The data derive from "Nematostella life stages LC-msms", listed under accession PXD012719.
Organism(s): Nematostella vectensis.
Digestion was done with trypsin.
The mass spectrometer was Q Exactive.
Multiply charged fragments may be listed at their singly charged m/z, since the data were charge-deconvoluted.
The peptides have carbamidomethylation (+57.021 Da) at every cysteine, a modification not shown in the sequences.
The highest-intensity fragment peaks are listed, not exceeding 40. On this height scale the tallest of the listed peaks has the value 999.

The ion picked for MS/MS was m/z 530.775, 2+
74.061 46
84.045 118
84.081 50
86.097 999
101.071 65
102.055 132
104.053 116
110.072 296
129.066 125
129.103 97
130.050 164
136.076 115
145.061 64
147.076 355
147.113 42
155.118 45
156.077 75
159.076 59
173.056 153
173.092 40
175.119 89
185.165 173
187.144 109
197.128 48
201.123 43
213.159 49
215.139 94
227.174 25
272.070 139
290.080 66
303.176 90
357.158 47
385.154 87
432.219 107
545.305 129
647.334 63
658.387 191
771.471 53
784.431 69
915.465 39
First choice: ECILLEQR (very strong, 99%)
PTMs: only the fixed ones
Organism: Nematostella vectensis
Observed mass: 1059.535 Da
Stretches of unproven order: E1-C2
Explained peaks:
175.119 y_1
303.176 y_2
432.219 y_3
545.305 y_4
658.387 y_5
771.471 y_6
290.080 b_2
272.070 b_2-H2O
385.154 b_3-H2O
102.055 a_1
227.174 int. IL
84.045 immonium E-H2O
86.097 immonium L/I
101.071 immonium Q